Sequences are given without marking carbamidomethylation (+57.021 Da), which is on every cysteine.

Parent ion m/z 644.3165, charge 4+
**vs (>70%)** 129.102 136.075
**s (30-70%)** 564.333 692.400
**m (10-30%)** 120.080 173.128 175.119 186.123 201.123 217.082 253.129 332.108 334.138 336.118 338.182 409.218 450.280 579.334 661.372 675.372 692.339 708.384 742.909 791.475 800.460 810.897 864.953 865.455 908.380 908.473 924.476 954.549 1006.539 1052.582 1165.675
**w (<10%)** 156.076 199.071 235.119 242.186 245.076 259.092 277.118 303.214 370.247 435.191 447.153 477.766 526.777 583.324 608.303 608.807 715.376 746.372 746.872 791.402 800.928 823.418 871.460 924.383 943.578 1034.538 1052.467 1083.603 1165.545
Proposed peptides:
1. LGKADETKDEQFEEYVQNFKR [0.90]
Modifications: none | Calculated mass: 2573.2398 Da | Precursor mass error: -1.1 ppm | Cleavages seen: 10 of 20 | Protein's organism: Homo sapiens | Order taken from the database: L1-A4, D5-T7, K8-Q11, F12-E13, Y15-V16
Labelled peaks: y_1 = 175.119, y_2 = 303.214, y_3 = 450.280, y_4 = 564.333, y_5 = 692.400, y_7(2+) = 477.766, b_4 = 370.247, b_7 = 715.376, b_11(2+) = 608.303, b_13(2+) = 746.372, y_5-NH3 = 675.372, y_5-NH3(2+) = 338.182, immonium F = 120.080, immonium Y = 136.075, b_11(2+) isotope = 608.807, b_13(2+) isotope = 746.872

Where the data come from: Species: Homo sapiens. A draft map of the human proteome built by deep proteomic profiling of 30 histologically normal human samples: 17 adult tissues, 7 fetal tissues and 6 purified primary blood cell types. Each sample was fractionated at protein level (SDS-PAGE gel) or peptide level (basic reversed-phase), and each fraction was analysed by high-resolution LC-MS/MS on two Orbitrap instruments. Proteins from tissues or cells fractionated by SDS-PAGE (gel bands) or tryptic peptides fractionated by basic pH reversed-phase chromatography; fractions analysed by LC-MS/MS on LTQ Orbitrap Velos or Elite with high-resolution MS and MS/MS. The sample: clinical group: histologically normal; time: adult; material: frontal cortex; extract: basic reversed-phase peptide fractionation; method: basic reversed-phase fractionation, LTQ Orbitrap Elite; fraction: 22. The digestion used trypsin. Fragmented using HCD.